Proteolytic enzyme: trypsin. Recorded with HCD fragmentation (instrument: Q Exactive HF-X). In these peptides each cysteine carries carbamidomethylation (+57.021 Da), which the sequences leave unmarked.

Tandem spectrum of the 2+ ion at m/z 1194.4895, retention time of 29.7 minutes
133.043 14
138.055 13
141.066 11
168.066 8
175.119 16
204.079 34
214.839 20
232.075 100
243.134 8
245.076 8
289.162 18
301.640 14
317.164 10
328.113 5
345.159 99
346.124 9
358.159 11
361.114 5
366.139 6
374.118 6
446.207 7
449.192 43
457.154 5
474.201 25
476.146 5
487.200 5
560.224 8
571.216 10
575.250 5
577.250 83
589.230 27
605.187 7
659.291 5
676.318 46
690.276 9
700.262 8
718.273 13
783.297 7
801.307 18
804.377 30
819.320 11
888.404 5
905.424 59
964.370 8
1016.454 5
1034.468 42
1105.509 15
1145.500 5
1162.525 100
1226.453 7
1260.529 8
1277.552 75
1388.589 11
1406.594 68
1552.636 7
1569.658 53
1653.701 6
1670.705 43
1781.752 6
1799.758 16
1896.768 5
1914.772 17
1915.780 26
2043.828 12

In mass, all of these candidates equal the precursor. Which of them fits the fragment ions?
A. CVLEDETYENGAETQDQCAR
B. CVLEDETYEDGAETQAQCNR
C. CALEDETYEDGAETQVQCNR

C, namely CALEDETYEDGAETQVQCNR. Count of matched b and y ions: 1 for A, 4 for B and 24 for C.

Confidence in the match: 99%
Peak assignments: 133.043 is a1, 175.119 is y1, 204.079 is a2, 232.075 is b2, 243.134 is internal LE, 245.076 is internal ED, 289.162 is y2, 317.164 is a3, 328.113 is internal DET-H2O, 345.159 is b3, 346.124 is internal DET, 358.159 is internal LED, 374.118 is internal EDE, 446.207 is a4, 449.192 is y3, 474.201 is b4, 487.200 is internal LEDE, 560.224 is y4-NH3, 571.216 is b5-H2O, 577.250 is y4, 589.230 is b5, 659.291 is y5-NH3, 676.318 is y5, 690.276 is a6, 700.262 is b6-H2O, 718.273 is b6, 801.307 is b7-H2O, 804.377 is y6, 819.320 is b7, 888.404 is y7-NH3, 905.424 is y7, 964.370 is b8-H2O, 1016.454 is y8-H2O, 1034.468 is y8, 1105.509 is y9, 1145.500 is y10-NH3, 1162.525 is y10, 1226.453 is b10, 1260.529 is y11-NH3, 1277.552 is y11, 1388.589 is y12-H2O, 1406.594 is y12, 1552.636 is y13-NH3, 1569.658 is y13, 1670.705 is y14, 1781.752 is y15-H2O, 1799.758 is y15, 1896.768 is y16-H2O, 1914.772 is y16, 1915.780 is y16 isotope, 2043.828 is y17